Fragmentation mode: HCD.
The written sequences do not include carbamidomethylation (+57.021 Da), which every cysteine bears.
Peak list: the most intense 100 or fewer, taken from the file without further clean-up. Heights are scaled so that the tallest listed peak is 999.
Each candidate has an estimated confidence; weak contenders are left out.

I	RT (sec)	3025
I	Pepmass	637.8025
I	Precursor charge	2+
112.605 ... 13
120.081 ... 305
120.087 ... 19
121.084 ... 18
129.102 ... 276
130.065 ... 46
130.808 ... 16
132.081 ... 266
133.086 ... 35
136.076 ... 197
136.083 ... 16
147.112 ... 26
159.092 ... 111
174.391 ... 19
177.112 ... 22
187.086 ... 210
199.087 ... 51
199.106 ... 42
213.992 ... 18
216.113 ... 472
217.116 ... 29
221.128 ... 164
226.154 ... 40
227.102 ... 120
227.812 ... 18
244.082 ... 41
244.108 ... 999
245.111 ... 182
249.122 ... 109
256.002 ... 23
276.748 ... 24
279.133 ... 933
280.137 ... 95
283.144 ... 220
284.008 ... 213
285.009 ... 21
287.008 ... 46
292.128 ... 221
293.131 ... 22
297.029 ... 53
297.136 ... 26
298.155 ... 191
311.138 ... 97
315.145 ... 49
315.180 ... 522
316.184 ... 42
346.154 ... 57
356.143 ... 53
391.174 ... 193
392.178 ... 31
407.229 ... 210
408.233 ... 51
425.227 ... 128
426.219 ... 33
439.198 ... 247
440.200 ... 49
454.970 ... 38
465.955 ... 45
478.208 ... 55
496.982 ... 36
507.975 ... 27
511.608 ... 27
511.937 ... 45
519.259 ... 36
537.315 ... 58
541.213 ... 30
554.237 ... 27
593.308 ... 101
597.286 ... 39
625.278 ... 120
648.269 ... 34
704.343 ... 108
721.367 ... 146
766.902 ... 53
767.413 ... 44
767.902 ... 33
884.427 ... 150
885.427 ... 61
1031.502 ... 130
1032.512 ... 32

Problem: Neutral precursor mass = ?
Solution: 1273.590 Da; that is (m/z − 1.00728) times 2.

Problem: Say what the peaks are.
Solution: y2 +PY at 279.133, y3 +K at 407.229, y4 +W at 593.308, y5 +Q at 721.367, y6 +Y at 884.427, y7 +F at 1031.502, b2 +GW at 244.108, b3 +F at 391.174, b4 +Y at 554.237, y5-NH3 at 704.343, a2 at 216.113, int KP at 226.154, int FY-CO at 283.144, int YQ at 292.128, int FY at 311.138, int QW at 315.145, int WK at 315.180, int FYQ at 439.198, int YQW at 478.208, int WFYQ at 625.278, immonium F at 120.081, immonium Y at 136.076, immonium W at 159.092, immonium F 13C at 121.084, a2 13C at 217.116, b2 13C at 245.111, y2 13C at 280.137, int YQ 13C at 293.131, int WK 13C at 316.184, b3 13C at 392.178, y3 13C at 408.233, int FYQ 13C at 440.200, y6 13C at 885.427, y7 13C at 1032.512

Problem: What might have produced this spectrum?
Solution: GWFYQWKPY
Assignment confidence: very high, 99%

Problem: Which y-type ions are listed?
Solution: y2, y3, y4, y5, y6 and y7.

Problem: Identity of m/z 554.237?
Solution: That's b4 at m/z 554.237, in other words the first 4 residues (GWFY), charge 1+.

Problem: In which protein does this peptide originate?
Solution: A disintegrin and metalloproteinase with thrombospondin motifs 18 (ADAMTS18, Q8TE60), residues 665 to 673.